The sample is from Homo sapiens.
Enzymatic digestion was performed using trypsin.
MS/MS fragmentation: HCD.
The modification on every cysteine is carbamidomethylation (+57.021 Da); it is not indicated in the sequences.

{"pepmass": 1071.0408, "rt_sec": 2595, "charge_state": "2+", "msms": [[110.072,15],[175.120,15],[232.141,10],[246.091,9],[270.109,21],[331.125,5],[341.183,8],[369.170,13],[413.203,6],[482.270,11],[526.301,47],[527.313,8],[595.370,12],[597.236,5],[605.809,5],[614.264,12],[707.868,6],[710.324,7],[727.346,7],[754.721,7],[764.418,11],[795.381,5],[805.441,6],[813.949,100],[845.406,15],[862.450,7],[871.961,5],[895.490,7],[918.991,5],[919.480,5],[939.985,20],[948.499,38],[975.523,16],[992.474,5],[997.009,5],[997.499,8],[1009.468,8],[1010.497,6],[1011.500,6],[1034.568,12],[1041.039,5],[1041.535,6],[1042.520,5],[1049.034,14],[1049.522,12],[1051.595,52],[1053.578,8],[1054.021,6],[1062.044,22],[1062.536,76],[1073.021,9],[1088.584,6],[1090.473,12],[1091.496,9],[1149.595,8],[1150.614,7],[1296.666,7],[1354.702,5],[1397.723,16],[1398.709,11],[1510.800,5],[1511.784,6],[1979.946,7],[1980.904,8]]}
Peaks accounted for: 813.95 -> y13++, 1062.54 -> precursor-NH3++, 1051.60 -> y8, 948.50 -> y16++, 1062.04 -> precursor-H2O++, 270.11 -> int(PGD), 939.99 -> y16-NH3++, 1397.72 -> y11-NH3, 110.07 -> H immonium, 175.12 -> y1, 1034.57 -> y8-NH3, 595.37 -> y5, 614.26 -> b6, 764.42 -> y12++, 232.14 -> y2, 246.09 -> b2, 1149.60 -> y9-NH3, 710.32 -> b7-NH3, 1296.67 -> y10-NH3, 727.35 -> b7, 862.45 -> y14-H2O++, 707.87 -> y11++, 805.44 -> y13-NH3++, 1510.80 -> y12-NH3, 597.24 -> b6-NH3, 997.01 -> y17-NH3++
Putative IDs:
* MNPGDVITFDNWRLLHGR | highly likely
Error: +1.6 ppm; Explained intensity: 60%; Source protein: Gamma-butyrobetaine dioxygenase (BBOX1, O75936); Organism: Homo sapiens; Measured neutral mass: 2140.067 Da